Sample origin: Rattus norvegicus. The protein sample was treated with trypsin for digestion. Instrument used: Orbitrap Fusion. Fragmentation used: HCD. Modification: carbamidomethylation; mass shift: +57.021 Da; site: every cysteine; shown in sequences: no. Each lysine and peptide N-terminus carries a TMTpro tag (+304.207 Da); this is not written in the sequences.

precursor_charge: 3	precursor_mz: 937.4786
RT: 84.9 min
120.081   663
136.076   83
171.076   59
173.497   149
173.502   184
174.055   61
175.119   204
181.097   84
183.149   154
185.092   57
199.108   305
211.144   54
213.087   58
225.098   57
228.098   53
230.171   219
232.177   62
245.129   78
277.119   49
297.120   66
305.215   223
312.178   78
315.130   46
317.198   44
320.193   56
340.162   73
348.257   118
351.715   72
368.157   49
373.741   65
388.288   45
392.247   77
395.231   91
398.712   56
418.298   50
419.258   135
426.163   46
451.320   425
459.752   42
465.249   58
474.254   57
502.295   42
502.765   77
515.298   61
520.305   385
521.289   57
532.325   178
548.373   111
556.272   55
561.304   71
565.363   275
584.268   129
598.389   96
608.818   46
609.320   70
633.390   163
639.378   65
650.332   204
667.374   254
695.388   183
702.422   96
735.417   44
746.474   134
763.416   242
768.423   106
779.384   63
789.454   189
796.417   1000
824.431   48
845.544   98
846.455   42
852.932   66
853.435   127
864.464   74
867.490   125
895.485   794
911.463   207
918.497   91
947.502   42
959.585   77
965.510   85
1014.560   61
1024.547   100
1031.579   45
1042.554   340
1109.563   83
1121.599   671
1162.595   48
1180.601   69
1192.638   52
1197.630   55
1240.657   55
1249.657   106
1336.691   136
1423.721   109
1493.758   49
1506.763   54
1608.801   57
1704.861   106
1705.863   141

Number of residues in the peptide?
22 residues.

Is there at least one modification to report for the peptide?
Yes. What should be reported: oxidation on M8.

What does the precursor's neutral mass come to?
The expression (m/z − 1.00728) × 3 evaluates to 2809.414 Da.

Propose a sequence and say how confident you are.
NTFEVFPM[Oxidation]TSSGAPISEYPFIR [fairly confident, 90%]

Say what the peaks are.
120.081: imm(F); 136.076: imm(Y); 175.119: y(1); 183.149: PI-CO internal; 211.144: PI internal; 245.129: FP internal; 277.119: FE internal; 305.215: intact tag; 419.258: b(1); 502.295: b(2)-H2O; 515.298: y(4)-NH3; 520.305: b(2); 532.325: y(4); 561.304: y(9)++; 639.378: a(3); 667.374: b(3); 695.388: y(5); 768.423: a(4); 779.384: b(4)-NH3; 796.417: b(4); 824.431: y(6); 867.490: a(5); 895.485: b(5); 911.463: y(7); 1014.560: a(6); 1024.547: y(8); 1042.554: b(6); 1121.599: y(9); 1192.638: y(10); 1249.657: y(11); 1336.691: y(12); 1423.721: y(13); 1506.763: y(14)-H2O; 1704.861: y(16)-CH4SO; 1705.863: y(16)-CH4SO isotope

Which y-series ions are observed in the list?
y1, y4, y5, y6, y7, y8, y9, y10, y11, y12 and y13.